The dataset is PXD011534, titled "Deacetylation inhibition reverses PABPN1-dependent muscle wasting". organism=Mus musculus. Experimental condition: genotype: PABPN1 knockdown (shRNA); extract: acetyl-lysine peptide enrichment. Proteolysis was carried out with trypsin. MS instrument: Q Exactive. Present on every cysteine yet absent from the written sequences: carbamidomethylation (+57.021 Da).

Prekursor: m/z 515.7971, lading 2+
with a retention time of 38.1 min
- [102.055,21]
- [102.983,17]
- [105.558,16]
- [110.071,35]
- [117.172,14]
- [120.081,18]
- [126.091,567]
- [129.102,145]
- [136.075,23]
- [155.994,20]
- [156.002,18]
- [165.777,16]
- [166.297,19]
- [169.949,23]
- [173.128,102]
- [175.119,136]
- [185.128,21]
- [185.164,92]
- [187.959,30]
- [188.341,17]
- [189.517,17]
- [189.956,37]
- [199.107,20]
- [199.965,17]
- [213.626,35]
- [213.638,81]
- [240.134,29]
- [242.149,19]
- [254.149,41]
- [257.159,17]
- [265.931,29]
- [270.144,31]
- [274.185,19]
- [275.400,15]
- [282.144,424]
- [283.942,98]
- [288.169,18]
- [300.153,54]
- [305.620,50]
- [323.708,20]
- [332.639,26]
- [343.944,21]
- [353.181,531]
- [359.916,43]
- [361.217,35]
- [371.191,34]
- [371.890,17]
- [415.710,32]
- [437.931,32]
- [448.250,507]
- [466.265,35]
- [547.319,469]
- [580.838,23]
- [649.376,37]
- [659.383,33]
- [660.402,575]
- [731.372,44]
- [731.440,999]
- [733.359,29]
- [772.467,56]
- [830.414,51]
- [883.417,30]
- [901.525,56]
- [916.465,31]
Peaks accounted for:
- 175.119: y1 +R
- 274.185: y2 +V
- 361.217: y3 +S
- 448.250: y4 +S
- 547.319: y5 +V
- 660.402: y6 +L
- 731.440: y7 +A
- 300.153: b2 +EK[Acetyl]
- 371.191: b3 +A
- 257.159: y2-NH3
- 282.144: b2-H2O
- 353.181: b3-H2O
- 466.265: b4-H2O
- 102.055: a1
- 185.128: AL internal
- 242.149: K[Acetyl]A internal
- 126.091: imm(K(ac)-NH3)
Match: EK[Acetyl]ALVSSVR [99%]
Theoretical neutral mass: 1029.5819 Da; Share of listed intensity explained: 72%; Bond coverage: 7 of 8; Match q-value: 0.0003; Protein's organism: Mus musculus; Order not shown by the fragments: E1-K2